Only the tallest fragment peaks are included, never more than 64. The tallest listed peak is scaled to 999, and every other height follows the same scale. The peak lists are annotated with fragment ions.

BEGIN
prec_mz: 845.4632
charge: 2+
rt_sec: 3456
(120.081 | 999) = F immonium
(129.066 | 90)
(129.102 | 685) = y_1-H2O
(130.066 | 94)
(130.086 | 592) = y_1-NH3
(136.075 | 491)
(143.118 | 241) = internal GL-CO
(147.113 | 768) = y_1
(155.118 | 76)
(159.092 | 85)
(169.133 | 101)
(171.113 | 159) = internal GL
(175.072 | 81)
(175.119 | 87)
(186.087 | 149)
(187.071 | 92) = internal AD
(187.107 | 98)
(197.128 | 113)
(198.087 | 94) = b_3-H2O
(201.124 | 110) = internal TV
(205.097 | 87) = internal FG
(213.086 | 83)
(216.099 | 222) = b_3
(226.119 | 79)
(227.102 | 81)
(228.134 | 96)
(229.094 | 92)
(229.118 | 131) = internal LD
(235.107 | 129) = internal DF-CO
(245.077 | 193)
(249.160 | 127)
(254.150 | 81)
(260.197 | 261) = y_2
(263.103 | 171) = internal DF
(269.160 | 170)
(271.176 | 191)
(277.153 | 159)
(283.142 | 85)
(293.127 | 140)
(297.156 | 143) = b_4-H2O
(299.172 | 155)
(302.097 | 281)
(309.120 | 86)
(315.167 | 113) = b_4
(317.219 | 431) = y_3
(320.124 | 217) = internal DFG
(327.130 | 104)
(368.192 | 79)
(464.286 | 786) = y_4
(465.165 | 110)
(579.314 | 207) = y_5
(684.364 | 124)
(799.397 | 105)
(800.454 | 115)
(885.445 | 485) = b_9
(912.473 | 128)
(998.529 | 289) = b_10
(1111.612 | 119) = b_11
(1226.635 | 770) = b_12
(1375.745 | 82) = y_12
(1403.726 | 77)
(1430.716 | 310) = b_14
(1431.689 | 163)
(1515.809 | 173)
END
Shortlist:
* GGTVLDRADLIDFGLK | firm, 99%
Modifications: none; Theoretical neutral mass: 1688.9097 Da; Precursor mass error: +1.2 ppm; Explained intensity: 65%; Bonds covered: 9 of 15; Neutral mass: 1688.912 Da; Specificity: one end was not made by the enzyme; Stretches of unproven order: G1-T3, L5-D9

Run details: Recorded for this sample: material: conidial surface peptides (trypsin shaving); medium: potato dextrose agar. The protease used was trypsin. The spectra were recorded on Q Exactive HF.